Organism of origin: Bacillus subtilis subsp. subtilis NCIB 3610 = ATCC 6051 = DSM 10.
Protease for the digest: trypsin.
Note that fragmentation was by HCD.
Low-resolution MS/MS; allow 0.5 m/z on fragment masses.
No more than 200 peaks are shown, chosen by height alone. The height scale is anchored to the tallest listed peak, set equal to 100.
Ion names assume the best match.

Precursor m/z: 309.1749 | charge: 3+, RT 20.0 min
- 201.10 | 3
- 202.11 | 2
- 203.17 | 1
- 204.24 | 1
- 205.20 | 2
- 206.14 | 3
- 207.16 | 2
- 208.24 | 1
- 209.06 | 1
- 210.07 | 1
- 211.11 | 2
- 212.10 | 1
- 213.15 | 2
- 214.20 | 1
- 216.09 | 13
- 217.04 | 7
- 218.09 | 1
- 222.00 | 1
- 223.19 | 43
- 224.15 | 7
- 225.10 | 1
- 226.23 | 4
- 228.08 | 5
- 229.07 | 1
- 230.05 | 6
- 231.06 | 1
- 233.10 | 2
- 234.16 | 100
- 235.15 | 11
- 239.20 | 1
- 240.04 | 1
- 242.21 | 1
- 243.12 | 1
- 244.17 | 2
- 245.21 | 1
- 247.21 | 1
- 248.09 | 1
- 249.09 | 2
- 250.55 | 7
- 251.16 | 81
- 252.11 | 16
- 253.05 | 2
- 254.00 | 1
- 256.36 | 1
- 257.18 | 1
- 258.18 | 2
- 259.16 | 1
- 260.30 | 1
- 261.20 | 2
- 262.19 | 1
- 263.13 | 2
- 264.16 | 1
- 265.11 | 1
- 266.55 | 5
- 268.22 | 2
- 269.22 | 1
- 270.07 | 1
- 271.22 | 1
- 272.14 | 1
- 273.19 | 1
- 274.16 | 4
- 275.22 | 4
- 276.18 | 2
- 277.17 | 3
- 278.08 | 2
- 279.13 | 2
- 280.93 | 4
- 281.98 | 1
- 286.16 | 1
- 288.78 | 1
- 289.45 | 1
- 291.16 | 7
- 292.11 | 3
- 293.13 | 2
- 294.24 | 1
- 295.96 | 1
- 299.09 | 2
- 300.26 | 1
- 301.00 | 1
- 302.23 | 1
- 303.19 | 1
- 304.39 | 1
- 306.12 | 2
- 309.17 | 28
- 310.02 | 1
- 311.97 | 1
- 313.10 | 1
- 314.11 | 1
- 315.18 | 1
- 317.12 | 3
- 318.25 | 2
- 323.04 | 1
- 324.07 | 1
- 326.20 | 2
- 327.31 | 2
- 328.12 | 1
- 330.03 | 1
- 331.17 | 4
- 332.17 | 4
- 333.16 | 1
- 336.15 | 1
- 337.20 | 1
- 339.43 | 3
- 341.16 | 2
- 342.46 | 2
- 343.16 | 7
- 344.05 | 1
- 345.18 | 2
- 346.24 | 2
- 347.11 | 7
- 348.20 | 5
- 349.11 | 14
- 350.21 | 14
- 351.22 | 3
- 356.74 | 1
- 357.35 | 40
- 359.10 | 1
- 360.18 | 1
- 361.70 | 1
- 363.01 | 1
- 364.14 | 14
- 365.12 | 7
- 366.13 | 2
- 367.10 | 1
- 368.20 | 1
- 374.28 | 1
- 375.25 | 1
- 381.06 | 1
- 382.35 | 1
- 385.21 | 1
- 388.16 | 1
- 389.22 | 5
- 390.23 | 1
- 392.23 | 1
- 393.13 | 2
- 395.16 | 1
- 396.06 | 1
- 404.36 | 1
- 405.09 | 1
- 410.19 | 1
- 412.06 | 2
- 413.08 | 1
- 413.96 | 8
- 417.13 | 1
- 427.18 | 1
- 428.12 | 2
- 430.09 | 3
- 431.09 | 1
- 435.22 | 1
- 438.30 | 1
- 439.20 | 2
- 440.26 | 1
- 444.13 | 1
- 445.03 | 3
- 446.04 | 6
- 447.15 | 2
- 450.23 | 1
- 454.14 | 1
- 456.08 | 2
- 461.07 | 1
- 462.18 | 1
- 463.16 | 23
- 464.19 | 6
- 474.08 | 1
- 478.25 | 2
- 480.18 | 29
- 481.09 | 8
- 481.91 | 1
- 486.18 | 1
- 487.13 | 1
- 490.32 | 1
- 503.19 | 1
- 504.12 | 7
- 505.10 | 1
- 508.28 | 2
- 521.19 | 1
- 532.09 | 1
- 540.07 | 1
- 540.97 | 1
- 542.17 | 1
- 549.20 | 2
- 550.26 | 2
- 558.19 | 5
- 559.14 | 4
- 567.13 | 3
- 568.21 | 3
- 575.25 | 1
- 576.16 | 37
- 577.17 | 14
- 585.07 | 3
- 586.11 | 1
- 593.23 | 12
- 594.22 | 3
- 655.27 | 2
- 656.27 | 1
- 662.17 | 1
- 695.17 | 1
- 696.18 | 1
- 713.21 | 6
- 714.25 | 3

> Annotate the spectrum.
y2 234.16
b4-H2O++ or y4-H2O++ 223.19
y6++ 357.35
y5 576.16
y4 or b4 463.16
y3 349.11
y2-H2O 216.09

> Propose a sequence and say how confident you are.
VLHINDSK
Posterior probability: 0.99
Competing matches: -

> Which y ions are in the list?
y2, y3, y5 and y6.

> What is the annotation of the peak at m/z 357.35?
The peak at m/z 357.35 is assigned to y6++, which represents the last 6 residues (HINDSK), charge 2+.